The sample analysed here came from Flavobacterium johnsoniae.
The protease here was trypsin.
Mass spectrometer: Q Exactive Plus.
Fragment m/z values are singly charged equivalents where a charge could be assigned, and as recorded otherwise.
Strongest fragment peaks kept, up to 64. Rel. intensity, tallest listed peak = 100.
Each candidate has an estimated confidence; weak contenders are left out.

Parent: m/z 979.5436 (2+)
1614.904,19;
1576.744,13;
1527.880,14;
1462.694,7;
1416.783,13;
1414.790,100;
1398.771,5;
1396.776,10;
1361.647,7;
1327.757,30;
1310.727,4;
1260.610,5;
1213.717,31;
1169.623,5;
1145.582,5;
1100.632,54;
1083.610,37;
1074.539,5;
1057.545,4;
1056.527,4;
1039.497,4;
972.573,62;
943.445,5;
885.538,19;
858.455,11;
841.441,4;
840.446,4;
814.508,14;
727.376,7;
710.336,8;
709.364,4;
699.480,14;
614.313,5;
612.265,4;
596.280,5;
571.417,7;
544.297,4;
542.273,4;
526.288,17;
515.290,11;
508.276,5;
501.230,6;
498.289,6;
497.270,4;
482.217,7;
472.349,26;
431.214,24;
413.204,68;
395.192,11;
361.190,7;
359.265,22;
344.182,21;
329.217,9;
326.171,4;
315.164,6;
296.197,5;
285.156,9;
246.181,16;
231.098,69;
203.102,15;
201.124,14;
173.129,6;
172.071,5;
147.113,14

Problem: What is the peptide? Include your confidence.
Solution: TELSISNLQSADQVLLVK
Posterior probability: 0.99
Alternative assignments: none

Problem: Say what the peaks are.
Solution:
| m/z | ion |
|---|---|
| 147.113 | y1 +K |
| 246.181 | y2 +V |
| 359.265 | y3 +L |
| 472.349 | y4 +L |
| 571.417 | y5 +V |
| 699.480 | y6 +Q |
| 814.508 | y7 +D |
| 885.538 | y8 +A |
| 972.573 | y9 +S |
| 1100.632 | y10 +Q |
| 1213.717 | y11 +L |
| 1327.757 | y12 +N |
| 1414.790 | y13 +S |
| 1527.880 | y14 +I |
| 1614.904 | y15 +S |
| 231.098 | b2 +TE |
| 344.182 | b3 +L |
| 431.214 | b4 +S |
| 544.297 | b5 +I |
| 858.455 | b8 +SNL |
| 1083.610 | y10-NH3 |
| 1310.727 | y12-NH3 |
| 1396.776 | y13-H2O |
| 326.171 | b3-H2O |
| 413.204 | b4-H2O |
| 526.288 | b5-H2O |
| 840.446 | b8-H2O |
| 1056.527 | b10-NH3 |
| 203.102 | a2 |
| 173.129 | internal-LS-CO |
| 201.124 | internal-LS |
| 315.164 | internal-ISN |

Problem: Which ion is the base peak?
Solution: Assignment for m/z 1414.790: y13, i.e. the last 13 residues (SNLQSADQVLLVK), charge 1+.

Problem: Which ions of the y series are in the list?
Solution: y1, y2, y3, y4, y5, y6, y7, y8, y9, y10, y11, y12, y13, y14 and y15.

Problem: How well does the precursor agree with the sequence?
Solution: A theoretical m/z of 979.5439 puts the error at -0.3 ppm.

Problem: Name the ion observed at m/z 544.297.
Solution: Ion b5 is the peak at m/z 544.297: the first 5 residues (TELSI), charge 1+.